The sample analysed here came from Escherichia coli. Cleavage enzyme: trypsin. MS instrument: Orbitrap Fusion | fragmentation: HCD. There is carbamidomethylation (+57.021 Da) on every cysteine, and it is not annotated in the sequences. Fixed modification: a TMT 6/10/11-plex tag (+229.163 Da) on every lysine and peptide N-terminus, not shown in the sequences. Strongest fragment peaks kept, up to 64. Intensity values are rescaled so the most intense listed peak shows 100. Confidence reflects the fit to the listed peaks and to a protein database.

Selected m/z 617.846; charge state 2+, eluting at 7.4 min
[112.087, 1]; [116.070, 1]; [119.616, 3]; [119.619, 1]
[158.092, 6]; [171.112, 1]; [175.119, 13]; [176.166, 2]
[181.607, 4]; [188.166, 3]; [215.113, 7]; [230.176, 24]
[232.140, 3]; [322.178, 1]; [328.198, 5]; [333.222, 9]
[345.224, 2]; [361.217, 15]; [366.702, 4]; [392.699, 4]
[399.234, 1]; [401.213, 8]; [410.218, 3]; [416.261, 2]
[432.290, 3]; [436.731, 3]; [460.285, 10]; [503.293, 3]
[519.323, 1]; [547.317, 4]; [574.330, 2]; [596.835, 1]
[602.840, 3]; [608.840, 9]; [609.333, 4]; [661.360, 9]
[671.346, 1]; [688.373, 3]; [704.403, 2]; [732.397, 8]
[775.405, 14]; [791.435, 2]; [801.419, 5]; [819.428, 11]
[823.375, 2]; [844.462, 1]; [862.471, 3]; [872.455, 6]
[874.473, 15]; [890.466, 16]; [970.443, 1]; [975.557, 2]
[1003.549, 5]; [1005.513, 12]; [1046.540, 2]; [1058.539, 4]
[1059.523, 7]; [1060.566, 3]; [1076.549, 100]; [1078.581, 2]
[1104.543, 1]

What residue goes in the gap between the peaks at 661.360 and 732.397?
They sit 71.037 apart, and that matches alanine (A) (residue mass 71.037).

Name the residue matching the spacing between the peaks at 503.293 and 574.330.
The gap equals 71.037 and corresponds to alanine (A), which has a residue mass of 71.037.

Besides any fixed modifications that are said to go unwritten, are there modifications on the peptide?
No modifications to list.

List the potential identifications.
MVSNASALGR
Assignment confidence: 99%
Next best: none found

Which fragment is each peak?
112.087  R-NH3 immonium
158.092  y1-NH3
171.112  internal LG
175.119  y1
215.113  y2-NH3
232.140  y2
328.198  y3-NH3
345.224  y3
399.234  y4-NH3
416.261  y4
432.290  a2
460.285  b2
503.293  y5
519.323  a3
547.317  b3
574.330  y6
608.840  precursor-H2O^2
609.333  precursor-NH3^2
661.360  b4
671.346  y7-NH3
688.373  y7
732.397  b5
775.405  y8
801.419  b6-H2O
819.428  b6
862.471  a7
872.455  b7-H2O
874.473  y9
890.466  b7
1003.549  b8
1060.566  b9

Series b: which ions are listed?
b2, b3, b4, b5, b6, b7, b8 and b9.

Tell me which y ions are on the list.
y1, y2, y3, y4, y5, y6, y7, y8 and y9.